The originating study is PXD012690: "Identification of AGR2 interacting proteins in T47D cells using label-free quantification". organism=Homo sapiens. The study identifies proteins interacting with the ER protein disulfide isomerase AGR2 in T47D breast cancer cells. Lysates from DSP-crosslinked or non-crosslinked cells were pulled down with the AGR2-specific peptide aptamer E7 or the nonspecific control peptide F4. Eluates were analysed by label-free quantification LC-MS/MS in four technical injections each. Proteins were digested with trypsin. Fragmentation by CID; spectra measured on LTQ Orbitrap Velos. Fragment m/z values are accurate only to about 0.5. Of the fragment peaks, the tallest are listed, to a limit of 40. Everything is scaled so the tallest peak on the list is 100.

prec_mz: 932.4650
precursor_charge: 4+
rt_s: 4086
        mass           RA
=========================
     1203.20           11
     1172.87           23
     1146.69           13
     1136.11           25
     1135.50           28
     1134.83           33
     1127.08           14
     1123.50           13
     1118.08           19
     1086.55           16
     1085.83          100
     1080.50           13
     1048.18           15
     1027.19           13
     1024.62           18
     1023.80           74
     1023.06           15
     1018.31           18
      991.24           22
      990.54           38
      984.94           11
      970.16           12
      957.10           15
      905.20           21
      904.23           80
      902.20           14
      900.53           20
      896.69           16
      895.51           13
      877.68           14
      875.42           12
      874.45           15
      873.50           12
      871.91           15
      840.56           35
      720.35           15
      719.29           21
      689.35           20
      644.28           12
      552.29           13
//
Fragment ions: 552.29 [y4], 689.35 [y5], 840.56 [b7-H2O], 873.50 [y7], 1023.06 [y18++], 1027.19 [b18++], 1085.83 [y28+++], 1134.83 [y29+++], 1136.11 [y20++]
Leading candidate: IPNFWVTTFVNHPQ(+0.98)VSALLGEEDEEALHYLTR (prob. 25%); or IPNFWVTTFVN(+0.98)HPQVSALLGEEDEEALHYLTR (prob. 25%); or IPN(+0.98)FWVTTFVNHPQVSALLGEEDEEALHYLTR (prob. 25%); or IPNFWVTTFVNHPQVSALLGEEDEEALHYLTR at M+1 (prob. 5%)
Observed mass: 3725.831 Da